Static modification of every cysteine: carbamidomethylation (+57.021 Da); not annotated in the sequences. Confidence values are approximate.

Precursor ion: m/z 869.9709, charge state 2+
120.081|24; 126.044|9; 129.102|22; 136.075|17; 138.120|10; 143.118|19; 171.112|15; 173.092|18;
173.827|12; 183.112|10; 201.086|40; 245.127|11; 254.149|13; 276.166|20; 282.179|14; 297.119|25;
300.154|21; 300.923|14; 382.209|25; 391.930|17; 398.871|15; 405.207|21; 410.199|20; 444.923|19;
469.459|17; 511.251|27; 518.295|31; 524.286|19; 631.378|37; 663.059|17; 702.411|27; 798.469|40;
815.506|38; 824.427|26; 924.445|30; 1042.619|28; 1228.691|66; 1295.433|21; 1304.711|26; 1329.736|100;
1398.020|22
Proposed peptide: (-17.03)-QQGITGENLLALLETR (prob. 0.99)
Mods: cyclisation to pyroglutamate on the N-terminus
Monoisotopic mass: 1737.9261 Da
Matched intensity: 57%
Species: Pseudoramibacter alactolyticus
Observed mass: 1737.927 Da
Stretches of unproven order: Q1-G3, G6-E7, N8-L9, T15-R16
Labelled peaks: 143.12: GI-CO internal, 171.11: GI internal, 276.17: y2, 297.12: b3, 382.21: a4, 405.21: y3, 410.20: b4, 511.25: b5, 518.30: y4, 631.38: y5, 702.41: y6, 798.47: y7-NH3, 815.51: y7, 924.45: b9, 1042.62: y9, 1228.69: y11, 1329.74: y12

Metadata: The study's record names Anaerostipes caccae and Pseudoramibacter alactolyticus. Mid-exponential cell pellets lysed by bead beating in deoxycholate/B-PER, TCA precipitation, reduction/alkylation, trypsin digestion, C18 tip cleanup; label-free nanoLC-MS/MS on Q Exactive, C18, positive mode, Top10 DDA. Sample details: material: cells; time: mid-exponential phase. The protease here was trypsin. Instrument and fragmentation method: Q Exactive, HCD.